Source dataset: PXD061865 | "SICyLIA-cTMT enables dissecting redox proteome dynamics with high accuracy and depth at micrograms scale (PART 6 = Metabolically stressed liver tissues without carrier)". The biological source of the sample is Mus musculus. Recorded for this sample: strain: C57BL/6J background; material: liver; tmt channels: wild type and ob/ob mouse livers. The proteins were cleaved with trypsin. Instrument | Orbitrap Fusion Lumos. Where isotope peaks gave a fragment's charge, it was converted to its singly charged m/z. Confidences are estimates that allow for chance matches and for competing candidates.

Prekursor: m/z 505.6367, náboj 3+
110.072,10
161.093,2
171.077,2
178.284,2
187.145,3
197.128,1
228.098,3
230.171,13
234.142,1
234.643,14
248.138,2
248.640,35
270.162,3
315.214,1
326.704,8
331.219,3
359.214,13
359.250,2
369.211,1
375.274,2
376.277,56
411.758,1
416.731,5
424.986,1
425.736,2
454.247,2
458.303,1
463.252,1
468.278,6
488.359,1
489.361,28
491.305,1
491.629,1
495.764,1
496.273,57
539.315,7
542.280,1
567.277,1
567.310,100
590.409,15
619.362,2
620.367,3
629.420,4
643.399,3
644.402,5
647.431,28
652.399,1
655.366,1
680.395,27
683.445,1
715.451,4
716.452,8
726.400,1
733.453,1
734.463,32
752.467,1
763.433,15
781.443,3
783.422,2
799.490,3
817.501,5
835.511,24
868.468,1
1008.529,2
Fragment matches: 110.07 = imm. H, 230.17 = cleaved tag, 248.64 = b2^2, 315.21 = y4-H2O^2, 331.22 = a1, 359.21 = b1, 359.25 = y1-NH3, 376.28 = y1, 425.74 = b6-H2O^2, 454.25 = b7-H2O^2, 463.25 = b7^2, 468.28 = a2, 489.36 = y2, 496.27 = b2, 539.32 = a3, 567.31 = b3, 590.41 = y3, 629.42 = y4-H2O, 647.43 = y4, 652.40 = a4, 680.40 = b4, 716.45 = y5-H2O, 734.46 = y5, 763.43 = b5-H2O, 781.44 = b5, 817.50 = y6-H2O, 835.51 = y6, 868.47 = b6, 1008.53 = b8-H2O
Proposed sequence: (+229.16)-EHALTSGTIK(+229.16)
Confidence in the match: 99%
Alternative assignments: n/a
Elemental formula: C61[13C]8H117N15[15N]2O20
Error: +0.8 ppm
Bonds covered: 9 of 9
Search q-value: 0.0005
Protein match: Elongin-C (Eloc, P83940)
Taxon: Mus musculus
Measured neutral mass: 1513.888 Da
Residues the ladder does not order: none